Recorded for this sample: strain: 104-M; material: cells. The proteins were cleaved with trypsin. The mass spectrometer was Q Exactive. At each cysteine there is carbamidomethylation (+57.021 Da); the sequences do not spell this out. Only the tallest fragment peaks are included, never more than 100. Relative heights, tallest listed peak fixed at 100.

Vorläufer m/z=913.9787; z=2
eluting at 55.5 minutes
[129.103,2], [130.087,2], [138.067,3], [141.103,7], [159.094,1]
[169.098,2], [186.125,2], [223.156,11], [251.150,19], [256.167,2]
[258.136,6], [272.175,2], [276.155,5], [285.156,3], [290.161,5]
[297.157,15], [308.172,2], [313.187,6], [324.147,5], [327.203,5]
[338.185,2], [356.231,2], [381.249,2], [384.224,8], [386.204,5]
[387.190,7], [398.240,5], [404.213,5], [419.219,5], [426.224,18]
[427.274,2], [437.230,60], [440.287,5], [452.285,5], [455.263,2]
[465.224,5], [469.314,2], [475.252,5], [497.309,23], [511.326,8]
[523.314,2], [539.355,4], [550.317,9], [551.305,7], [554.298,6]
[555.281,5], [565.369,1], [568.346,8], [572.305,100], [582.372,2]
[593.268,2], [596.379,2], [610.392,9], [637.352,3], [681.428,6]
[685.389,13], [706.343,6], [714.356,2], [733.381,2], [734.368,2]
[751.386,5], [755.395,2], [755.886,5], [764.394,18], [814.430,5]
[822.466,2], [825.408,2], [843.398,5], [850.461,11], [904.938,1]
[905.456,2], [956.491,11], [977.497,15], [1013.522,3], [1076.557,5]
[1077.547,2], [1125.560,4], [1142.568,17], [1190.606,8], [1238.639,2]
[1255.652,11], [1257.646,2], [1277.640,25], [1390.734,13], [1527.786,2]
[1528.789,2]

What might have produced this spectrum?
- LWHLSNVYEIPAQEK (confidence 0.99)

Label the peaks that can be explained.
129.103 -> y1-H2O, 130.087 -> y1-NH3, 141.103 -> int. PA-CO, 159.094 -> immonium W, 169.098 -> int. PA, 223.156 -> int. HL-CO, 251.150 -> int. HL, 272.175 -> a2, 276.155 -> y2, 297.157 -> int. PAQ, 324.147 -> int. WH, 338.185 -> int. HLS, 386.204 -> y3-H2O, 387.190 -> y3-NH3, 404.213 -> y3, 419.219 -> b3-H2O, 437.230 -> b3, 475.252 -> y4, 550.317 -> b4, 554.298 -> y5-H2O, 555.281 -> y5-NH3, 572.305 -> y5, 637.352 -> b5, 685.389 -> y6, 733.381 -> b6-H2O, 734.368 -> b6-NH3, 751.386 -> b6, 755.395 -> y13-H2O++, 755.886 -> y13-NH3++, 764.394 -> y13++, 814.430 -> y7, 822.466 -> a7, 850.461 -> b7, 905.456 -> p-NH3++, 977.497 -> y8, 1013.522 -> b8, 1076.557 -> y9, 1142.568 -> b9, 1190.606 -> y10, 1255.652 -> b10, 1277.640 -> y11, 1390.734 -> y12, 1527.786 -> y13, 1528.789 -> y13 iso1